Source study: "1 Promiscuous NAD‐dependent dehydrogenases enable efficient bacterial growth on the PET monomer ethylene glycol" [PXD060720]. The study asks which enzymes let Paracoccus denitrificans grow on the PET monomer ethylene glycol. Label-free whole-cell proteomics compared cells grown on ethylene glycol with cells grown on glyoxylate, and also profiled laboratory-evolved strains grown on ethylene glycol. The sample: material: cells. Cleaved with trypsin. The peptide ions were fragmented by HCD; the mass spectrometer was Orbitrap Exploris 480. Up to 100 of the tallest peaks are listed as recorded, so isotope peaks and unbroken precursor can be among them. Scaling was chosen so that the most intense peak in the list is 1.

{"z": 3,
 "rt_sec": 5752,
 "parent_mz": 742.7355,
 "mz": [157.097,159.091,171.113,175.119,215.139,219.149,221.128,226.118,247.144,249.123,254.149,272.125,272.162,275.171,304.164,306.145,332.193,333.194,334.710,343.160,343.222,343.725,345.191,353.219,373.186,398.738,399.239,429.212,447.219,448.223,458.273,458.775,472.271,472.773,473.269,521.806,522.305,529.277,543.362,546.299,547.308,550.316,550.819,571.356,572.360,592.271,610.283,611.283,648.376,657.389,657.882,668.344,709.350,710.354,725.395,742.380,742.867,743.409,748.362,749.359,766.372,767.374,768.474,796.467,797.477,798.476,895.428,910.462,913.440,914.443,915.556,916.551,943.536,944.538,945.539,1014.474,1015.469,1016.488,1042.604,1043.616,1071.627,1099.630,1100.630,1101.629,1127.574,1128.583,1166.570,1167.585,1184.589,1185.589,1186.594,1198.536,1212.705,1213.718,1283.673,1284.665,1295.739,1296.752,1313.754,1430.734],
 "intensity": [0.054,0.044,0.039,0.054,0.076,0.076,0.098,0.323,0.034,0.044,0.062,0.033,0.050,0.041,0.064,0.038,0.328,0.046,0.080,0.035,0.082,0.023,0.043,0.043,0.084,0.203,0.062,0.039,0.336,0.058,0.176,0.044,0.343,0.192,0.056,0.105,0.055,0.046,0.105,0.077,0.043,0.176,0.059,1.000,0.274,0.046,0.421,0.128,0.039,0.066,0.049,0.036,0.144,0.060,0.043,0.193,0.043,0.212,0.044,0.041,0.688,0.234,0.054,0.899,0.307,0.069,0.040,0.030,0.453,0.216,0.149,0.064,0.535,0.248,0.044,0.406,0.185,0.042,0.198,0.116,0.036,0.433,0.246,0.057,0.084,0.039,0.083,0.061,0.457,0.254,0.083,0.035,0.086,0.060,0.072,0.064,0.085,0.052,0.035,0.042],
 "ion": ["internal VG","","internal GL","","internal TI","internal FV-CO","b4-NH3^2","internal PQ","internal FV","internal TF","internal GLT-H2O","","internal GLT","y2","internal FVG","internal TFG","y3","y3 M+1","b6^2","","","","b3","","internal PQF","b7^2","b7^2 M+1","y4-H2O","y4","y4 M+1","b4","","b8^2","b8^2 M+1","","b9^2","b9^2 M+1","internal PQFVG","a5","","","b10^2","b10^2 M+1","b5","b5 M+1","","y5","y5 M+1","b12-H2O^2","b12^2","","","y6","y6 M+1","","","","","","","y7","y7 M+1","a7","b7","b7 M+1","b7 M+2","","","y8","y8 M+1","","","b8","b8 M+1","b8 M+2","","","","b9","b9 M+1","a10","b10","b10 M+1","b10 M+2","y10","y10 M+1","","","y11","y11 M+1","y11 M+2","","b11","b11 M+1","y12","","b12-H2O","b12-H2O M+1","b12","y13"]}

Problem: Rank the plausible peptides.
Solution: RSTILPQFVGLTFGVYN[Deamidated]GQK - 0.99

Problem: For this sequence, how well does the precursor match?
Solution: m/z (calc) = 742.7354; error = +0.1 ppm.

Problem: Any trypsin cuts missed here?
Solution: 1 found, after R1.

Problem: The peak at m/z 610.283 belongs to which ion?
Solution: The annotation at m/z 610.283 is y5, which stands for the last 5 residues (YNGQK), charge 1+.

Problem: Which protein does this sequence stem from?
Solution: Small ribosomal subunit protein uS19 (rpsS, A1B031), residues 37 to 56.